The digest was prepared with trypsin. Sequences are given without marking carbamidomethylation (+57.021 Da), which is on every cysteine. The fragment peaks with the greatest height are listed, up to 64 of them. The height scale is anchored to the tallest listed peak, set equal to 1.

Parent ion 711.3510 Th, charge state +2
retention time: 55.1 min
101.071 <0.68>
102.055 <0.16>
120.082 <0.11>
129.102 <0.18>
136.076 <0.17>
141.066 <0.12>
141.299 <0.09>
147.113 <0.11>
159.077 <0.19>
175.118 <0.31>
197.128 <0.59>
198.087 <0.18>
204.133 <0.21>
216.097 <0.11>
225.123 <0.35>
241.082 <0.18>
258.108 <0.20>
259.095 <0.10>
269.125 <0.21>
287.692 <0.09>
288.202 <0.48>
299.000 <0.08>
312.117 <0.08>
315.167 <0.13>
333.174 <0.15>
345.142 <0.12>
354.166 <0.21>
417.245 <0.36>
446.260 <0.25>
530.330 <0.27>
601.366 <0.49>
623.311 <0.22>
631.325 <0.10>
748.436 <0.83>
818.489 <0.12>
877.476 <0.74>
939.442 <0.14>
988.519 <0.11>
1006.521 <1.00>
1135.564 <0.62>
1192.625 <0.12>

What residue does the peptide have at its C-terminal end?
Arginine [R].

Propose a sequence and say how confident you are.
ASQEEEFALELR (confidence 0.99)

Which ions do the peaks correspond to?
* 175.118 = y1
* 288.202 = y2
* 417.245 = y3
* 530.330 = y4
* 601.366 = y5
* 748.436 = y6
* 877.476 = y7
* 1006.521 = y8
* 1135.564 = y9
* 159.077 = b2
* 623.311 = y10-H2O(2+)
* 141.066 = b2-H2O
* 269.125 = b3-H2O
* 198.087 = int. SQ-H2O
* 216.097 = int. SQ
* 258.108 = int. QE
* 345.142 = int. SQE
* 101.071 = imm. Q
* 102.055 = imm. E
* 120.082 = imm. F

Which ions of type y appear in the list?
y1, y2, y3, y4, y5, y6, y7, y8 and y9.

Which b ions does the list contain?
b2.

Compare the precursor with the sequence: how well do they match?
We calculate m/z 711.3490, so the error is +2.8 ppm.